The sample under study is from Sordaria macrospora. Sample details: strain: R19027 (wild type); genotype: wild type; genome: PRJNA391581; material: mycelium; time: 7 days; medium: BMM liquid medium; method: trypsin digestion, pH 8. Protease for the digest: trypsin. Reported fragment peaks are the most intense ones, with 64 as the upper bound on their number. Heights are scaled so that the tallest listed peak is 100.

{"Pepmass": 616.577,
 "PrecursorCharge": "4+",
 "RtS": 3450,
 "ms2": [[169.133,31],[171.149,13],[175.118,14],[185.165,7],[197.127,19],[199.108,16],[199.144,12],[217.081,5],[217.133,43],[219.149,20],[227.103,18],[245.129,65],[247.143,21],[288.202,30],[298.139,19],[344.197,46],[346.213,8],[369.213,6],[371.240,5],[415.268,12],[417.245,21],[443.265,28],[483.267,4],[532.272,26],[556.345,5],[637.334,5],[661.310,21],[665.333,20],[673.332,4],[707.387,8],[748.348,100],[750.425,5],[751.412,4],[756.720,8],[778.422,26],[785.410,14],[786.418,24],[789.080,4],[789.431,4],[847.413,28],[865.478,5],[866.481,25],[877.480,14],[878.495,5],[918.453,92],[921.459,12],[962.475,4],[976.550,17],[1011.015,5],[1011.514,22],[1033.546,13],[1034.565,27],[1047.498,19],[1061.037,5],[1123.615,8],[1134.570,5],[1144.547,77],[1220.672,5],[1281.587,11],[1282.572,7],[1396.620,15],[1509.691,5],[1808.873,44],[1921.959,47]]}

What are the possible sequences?
1) VPFVVLGNKIDHPEAVSEDELR 0.99

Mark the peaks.
y(6) at 748.348, y(8) at 918.453, y(10) at 1144.547, internal PF at 245.129, y(17) at 1921.959, b(3) at 344.197, y(16) at 1808.873, internal PF-CO at 217.133, a(2) at 169.133, y(2) at 288.202, y(7) at 847.413, b(4) at 443.265, y(4) at 532.272, internal FV at 247.143, y(5) at 661.310, y(3) at 417.245, internal FV-CO at 219.149, b(2) at 197.127, internal PEA at 298.139, y(9) at 1047.498, internal PE at 227.103, internal PE-CO at 199.108, y(12) at 1396.620, y(1) at 175.118, internal VV-CO at 171.149, internal VV at 199.144, a(4) at 415.268, internal FVV at 346.213, y(18)++ at 1011.015, internal PFVVL at 556.345, internal SE at 217.081